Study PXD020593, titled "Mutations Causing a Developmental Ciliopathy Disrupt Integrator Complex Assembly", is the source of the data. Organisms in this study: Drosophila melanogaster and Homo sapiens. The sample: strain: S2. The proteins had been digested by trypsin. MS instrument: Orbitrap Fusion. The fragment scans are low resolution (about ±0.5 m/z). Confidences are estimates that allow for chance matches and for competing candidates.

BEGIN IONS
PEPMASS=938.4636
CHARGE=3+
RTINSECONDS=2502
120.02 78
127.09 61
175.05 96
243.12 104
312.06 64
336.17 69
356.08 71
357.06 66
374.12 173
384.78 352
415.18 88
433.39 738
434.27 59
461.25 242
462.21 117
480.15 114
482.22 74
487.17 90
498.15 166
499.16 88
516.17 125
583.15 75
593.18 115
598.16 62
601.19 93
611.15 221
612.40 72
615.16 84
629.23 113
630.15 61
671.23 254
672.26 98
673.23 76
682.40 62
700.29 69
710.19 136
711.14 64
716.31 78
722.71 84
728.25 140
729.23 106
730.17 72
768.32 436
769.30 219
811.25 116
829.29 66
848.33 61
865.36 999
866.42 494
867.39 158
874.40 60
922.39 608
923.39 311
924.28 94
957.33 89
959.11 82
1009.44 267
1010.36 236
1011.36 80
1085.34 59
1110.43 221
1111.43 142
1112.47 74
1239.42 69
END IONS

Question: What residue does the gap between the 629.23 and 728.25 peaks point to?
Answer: A gap of 99.02 fits valine (V), residue mass 99.07.

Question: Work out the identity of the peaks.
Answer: 175.05 y1, 336.17 y6++, 356.08 y3-H2O, 374.12 y3, 384.78 y7++, 415.18 b4 or b8++, 433.39 y8++, 461.25 y4, 498.15 b5-H2O, 516.17 b5, 601.19 a6 or b11++, 611.15 b6-H2O, 629.23 b6, 630.15 b6 iso1, 671.23 y6, 672.26 y6 iso1, 700.29 a7, 710.19 b7-H2O, 711.14 b7-H2O iso1, 722.71 b13++, 728.25 b7, 768.32 y7, 769.30 y7 iso1, 811.25 b8-H2O, 829.29 b8, 848.33 y8-NH3, 865.36 y8, 866.42 y8 iso1, 922.39 y9, 923.39 y9 iso1, 957.33 b9, 1009.44 y10, 1110.43 y11, 1111.43 y11 iso1, 1239.42 y12

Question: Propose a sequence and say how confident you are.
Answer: EGLDTIVTQMLNQMETSGPPPLSAQR (firm)